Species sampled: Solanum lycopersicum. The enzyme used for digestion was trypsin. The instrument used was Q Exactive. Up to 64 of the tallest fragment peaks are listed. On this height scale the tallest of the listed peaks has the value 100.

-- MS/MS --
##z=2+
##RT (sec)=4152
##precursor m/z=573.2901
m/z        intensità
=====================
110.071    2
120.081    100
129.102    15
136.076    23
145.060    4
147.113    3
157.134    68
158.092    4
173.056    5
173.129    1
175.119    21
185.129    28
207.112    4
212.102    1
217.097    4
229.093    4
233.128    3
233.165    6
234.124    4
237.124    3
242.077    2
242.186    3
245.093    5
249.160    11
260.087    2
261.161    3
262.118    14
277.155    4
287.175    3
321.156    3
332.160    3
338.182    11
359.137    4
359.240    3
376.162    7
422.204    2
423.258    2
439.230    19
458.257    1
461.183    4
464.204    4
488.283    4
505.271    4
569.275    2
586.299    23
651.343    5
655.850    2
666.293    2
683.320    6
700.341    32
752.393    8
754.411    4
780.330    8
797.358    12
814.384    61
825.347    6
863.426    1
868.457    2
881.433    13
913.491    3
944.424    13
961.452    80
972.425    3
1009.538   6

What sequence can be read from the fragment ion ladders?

Charge 2+ and m/z 573.2901 put the neutral mass of the precursor at 1144.566 Da.

y ions, from the C-terminus, starting at water plus a proton (19.018):
y1 175.119: +156.101 = R
y2 338.182: +163.063 = Y
y3 439.230: +101.048 = T
y4 586.299: +147.069 = F
y5 700.341: +114.042 = N
y6 814.384: +114.043 = N
y7 961.452: +147.068 = F
From the last y ion to the intact peptide (MH+): 184.12 = a gap (could be A + L/I, in either order)

These steps get as far as [184.12]FNNFTYR, leaving the gaps open.

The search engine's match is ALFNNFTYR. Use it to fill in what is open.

Gap 184.12 -> AL (184.121)
Its calculated mass is 1144.567 Da, and the precursor gives 1144.566.

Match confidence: 0.99
Identified fragments:
- F immonium, 120.081
- Y immonium, 136.076
- a2+, 157.134
- y1-NH3+, 158.092
- y1+, 175.119
- b2+, 185.129
- internal NN, 229.093
- internal LF-CO, 233.165
- internal FN-CO, 234.124
- internal LF, 261.161
- internal FN, 262.118
- y2-NH3+, 321.156
- y2+, 338.182
- internal FNN, 376.162
- y3-NH3+, 422.204
- y3+, 439.230
- y4-NH3+, 569.275
- y4+, 586.299
- y5-NH3+, 683.320
- y5+, 700.341
- y6-NH3+, 797.358
- y6+, 814.384
- y7-NH3+, 944.424
- y7+, 961.452